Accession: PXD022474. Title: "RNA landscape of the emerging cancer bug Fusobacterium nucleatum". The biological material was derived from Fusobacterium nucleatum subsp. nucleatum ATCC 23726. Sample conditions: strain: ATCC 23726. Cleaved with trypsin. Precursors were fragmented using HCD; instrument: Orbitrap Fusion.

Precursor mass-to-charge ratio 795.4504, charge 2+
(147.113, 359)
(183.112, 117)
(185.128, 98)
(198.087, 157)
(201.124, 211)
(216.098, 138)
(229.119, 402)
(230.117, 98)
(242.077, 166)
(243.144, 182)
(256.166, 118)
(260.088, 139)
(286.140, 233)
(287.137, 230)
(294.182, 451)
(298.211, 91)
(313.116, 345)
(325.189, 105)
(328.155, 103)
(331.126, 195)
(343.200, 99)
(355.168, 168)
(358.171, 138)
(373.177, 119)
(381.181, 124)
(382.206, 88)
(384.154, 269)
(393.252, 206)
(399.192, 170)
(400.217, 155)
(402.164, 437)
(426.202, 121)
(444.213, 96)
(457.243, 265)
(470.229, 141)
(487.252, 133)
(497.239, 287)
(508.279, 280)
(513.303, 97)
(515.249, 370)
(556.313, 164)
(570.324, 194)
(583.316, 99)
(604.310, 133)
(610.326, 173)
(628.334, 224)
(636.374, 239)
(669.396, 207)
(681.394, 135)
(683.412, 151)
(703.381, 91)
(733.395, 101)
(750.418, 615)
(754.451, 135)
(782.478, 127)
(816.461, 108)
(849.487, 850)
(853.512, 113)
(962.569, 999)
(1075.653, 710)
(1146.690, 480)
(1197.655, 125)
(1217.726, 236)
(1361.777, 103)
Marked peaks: 147.113 = y1, 185.128 = int(AL), 198.087 = int(GSA-H2O), 201.124 = a2, 216.098 = int(GSA), 229.119 = b2, 242.077 = int(DGS-H2O), 243.144 = int(NK), 256.166 = int(AAL), 260.088 = int(DGS), 286.140 = b3, 287.137 = int(GSAA), 294.182 = y2, 298.211 = int(ALL), 331.126 = int(DGSA), 343.200 = int(KDV), 355.168 = b4-H2O, 358.171 = int(NKD), 373.177 = b4, 393.252 = y3, 426.202 = b5-H2O, 444.213 = b5, 457.243 = int(VNKD), 487.252 = a6, 497.239 = b6-H2O, 508.279 = y4, 515.249 = b6, 610.326 = b7-H2O, 628.334 = b7, 636.374 = y5, 681.394 = y13 2+, 733.395 = y6-NH3, 750.418 = y6, 849.487 = y7, 962.569 = y8, 1075.653 = y9, 1146.690 = y10, 1197.655 = b12, 1217.726 = y11, 1361.777 = y13
Rank 1: LDGSAALLVNKDVFK (99%)
Modified residues: none; Share of listed intensity explained: 73%; Cleavages seen: 13 of 14; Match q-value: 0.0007; Order not fixed by the main ion series: L1-D2